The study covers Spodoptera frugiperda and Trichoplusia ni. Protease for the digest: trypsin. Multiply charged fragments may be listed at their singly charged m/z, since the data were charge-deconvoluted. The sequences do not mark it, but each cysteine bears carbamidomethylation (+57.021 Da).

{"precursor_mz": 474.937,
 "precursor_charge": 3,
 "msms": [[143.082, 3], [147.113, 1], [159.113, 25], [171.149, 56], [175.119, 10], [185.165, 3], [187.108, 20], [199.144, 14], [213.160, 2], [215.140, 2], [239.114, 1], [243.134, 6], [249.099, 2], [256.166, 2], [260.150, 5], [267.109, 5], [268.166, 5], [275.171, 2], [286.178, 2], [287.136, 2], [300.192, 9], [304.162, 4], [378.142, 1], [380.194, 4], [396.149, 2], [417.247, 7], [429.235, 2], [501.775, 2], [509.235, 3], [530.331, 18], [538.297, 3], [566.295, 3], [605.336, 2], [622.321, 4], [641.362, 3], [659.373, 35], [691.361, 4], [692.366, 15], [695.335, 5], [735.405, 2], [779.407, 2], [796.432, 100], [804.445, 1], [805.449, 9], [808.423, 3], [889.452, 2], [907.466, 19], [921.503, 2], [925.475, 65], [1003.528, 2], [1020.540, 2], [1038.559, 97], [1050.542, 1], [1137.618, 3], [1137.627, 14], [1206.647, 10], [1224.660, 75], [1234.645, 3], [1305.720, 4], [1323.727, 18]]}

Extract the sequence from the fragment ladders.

The neutral mass calculated from the precursor m/z 474.937 and charge 3+ is 1421.789 Da.

y-ion series, C-terminus onward, starting at 19.018 (water plus a proton):
y1 175.119: +156.101 = R
y2 304.162: +129.043 = E
y3 417.247: +113.085 = L/I
y4 530.331: +113.084 = L/I
y5 659.373: +129.042 = E
y6 796.432: +137.059 = H
y7 925.475: +129.043 = E
y8 1038.559: +113.084 = L/I
y9 1137.627: +99.068 = V
y10 1224.660: +87.033 = S
y11 1323.727: +99.067 = V
Gap from the last y ion to MH+: 99.07 = V

b series, read from the N-terminus, beginning at a proton (1.007):
b2 199.144: +198.137 = maybe V + V
b3 286.178: +87.034 = S

The matched peptide is VVSVLEHELIER, calculated mass 1421.788 Da. The steps do not tell L from I, so the letters chosen there are not shown by the ladders.

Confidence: 0.99
Peak identities:
ion	m/z
y1	175.119
y2	304.162
y3	417.247
y4	530.331
y5	659.373
y6	796.432
y7	925.475
y8	1038.559
y9	1137.627
y10	1224.660
y11	1323.727
b2	199.144
b3	286.178
y2-17	287.136
y5-18	641.362
y6-17	779.407
y7-18	907.466
y8-18	1020.540
y10-18	1206.647
y11-18	1305.720
b3-18	268.166
a2	171.149
internal-VS-28	159.113
internal-VL-28	185.165
internal-VS	187.108
internal-VL	213.160
internal-LE-28	215.140
internal-EH-28	239.114
internal-LE	243.134
internal-EH-18	249.099
internal-EH	267.109
internal-SVL	300.192
internal-EHE-18	378.142
internal-LEH	380.194
internal-EHE	396.149
internal-SVLE	429.235
internal-LEHE	509.235